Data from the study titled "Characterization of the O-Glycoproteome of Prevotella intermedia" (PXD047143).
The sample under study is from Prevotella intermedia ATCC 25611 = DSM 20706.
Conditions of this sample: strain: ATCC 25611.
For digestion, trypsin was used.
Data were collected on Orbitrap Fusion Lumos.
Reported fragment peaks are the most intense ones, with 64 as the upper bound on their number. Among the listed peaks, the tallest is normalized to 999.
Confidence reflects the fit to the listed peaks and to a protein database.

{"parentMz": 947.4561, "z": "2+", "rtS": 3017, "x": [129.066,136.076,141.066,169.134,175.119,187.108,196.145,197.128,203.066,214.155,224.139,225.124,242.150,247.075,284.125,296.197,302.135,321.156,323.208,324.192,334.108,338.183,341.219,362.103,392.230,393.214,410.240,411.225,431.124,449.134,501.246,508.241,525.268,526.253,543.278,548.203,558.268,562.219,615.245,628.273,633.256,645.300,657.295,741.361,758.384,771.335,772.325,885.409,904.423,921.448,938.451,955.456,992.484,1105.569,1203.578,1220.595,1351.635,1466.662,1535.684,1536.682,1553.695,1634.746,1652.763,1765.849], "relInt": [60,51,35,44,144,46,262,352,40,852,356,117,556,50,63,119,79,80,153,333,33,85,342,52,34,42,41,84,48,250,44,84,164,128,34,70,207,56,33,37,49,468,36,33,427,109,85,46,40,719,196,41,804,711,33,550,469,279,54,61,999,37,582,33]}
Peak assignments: 175.119 y1, 338.183 y2, 501.246 y3, 558.268 y4, 645.300 y5, 758.384 y6, 921.448 y7, 992.484 y8, 1105.569 y9, 1220.595 y10, 1351.635 y11, 1466.662 y12, 1553.695 y13, 1652.763 y14, 1765.849 y15, 242.150 b2, 341.219 b3, 543.278 b5, 321.156 y2-NH3, 628.273 y5-NH3, 741.361 y6-NH3, 904.423 y7-NH3, 1203.578 y10-NH3, 1535.684 y13-H2O, 1536.682 y13-NH3, 1634.746 y14-H2O, 224.139 b2-H2O, 225.124 b2-NH3, 323.208 b3-H2O, 324.192 b3-NH3, 410.240 b4-H2O, 411.225 b4-NH3, 525.268 b5-H2O, 526.253 b5-NH3, 657.295 b6-NH3, 771.335 b7-H2O, 772.325 b7-NH3, 885.409 b8-NH3, 955.456 b9-H2O, 214.155 a2, 938.451 prec-H2O++, 187.108 int. VS, 203.066 int. SD, 247.075 int. DM, 284.125 int. VSD-H2O, 302.135 int. VSD, 334.108 int. SDM, 362.103 int. DMD, 449.134 int. SDMD, 136.076 imm. Y
Call: QLVSDMDLAYLSGYYR
Probability correct: 99%
Mods: none
Formula: C85H128N20O27S
Precursor mass error: -0.1 ppm
Backbone bonds with an ion: 15 of 15
Observed mass: 1892.898 Da
Residues the ladder does not order: none